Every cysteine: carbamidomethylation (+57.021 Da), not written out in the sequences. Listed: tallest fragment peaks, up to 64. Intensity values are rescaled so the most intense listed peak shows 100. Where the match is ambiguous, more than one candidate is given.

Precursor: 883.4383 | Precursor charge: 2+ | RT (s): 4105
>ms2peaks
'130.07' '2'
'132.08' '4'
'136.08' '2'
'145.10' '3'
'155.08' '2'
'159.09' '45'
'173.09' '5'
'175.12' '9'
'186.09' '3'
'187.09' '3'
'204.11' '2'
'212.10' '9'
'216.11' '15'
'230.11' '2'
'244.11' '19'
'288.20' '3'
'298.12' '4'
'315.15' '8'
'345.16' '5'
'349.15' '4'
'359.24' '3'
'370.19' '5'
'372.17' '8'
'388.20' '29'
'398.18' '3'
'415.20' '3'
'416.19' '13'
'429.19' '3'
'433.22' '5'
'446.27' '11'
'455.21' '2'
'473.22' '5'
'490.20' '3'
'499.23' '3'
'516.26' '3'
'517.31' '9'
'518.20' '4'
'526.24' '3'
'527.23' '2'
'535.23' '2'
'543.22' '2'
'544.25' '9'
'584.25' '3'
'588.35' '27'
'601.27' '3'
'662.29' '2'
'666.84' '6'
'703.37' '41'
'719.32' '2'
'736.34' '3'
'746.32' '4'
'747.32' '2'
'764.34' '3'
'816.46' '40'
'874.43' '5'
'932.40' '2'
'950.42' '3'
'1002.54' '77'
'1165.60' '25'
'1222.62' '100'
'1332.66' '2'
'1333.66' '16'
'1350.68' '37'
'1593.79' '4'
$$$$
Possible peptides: {"ATGWQGYWIDAASALR": "99%"}
Chemical formula: C81H116N22O23; Error: +2.1 ppm; Explained intensity: 93%; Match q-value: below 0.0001; From protein: Aspartate-semialdehyde dehydrogenase (asd, A0A6L9JM87); Position in protein: 87-102; Protein's organism: Photorhabdus laumondii; Stretches of unproven order: A1-T2
Explained peaks: imm Y = 136.08, a2 = 145.10, b2-18 = 155.08, imm W = 159.09, b2 = 173.09, y1 = 175.12, int(QG) = 186.09, b3-18 = 212.10, int(GW-28) = 216.11, b3 = 230.11, int(GW) = 244.11, y2 = 288.20, int(WQ) = 315.15, int(TGW) = 345.16, int(QGY) = 349.15, y3 = 359.24, int(GWQ) = 372.17, a4 = 388.20, int(WID) = 415.20, b4 = 416.19, int(GWQG) = 429.19, y4 = 446.27, int(TGWQ) = 473.22, a5 = 516.26, y5 = 517.31, b5-18 = 526.24, b5-17 = 527.23, int(WQGY) = 535.23, b5 = 544.25, b6-17 = 584.25, y6 = 588.35, b6 = 601.27, y12-18^2 = 666.84, y7 = 703.37, a7 = 736.34, b7-18 = 746.32, b7-17 = 747.32, b7 = 764.34, y8 = 816.46, parent-18^2 = 874.43, b8-18 = 932.40, b8 = 950.42, y9 = 1002.54, y10 = 1165.60, y11 = 1222.62, y12-18 = 1332.66, y12-17 = 1333.66, y12 = 1350.68, y14 = 1593.79

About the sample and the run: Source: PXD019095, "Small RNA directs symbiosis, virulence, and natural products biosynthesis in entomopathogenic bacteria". Sample: Photorhabdus laumondii. The study examines how the Hfq-dependent small RNA ArcZ controls specialized metabolite production in entomopathogenic bacteria by base-pairing with the mRNA of the repressor HexA. Label-free proteomics of bacterial cell pellets was used alongside transcriptomics to describe the regulon. The proteins were cleaved with trypsin. MS instrument: Q Exactive.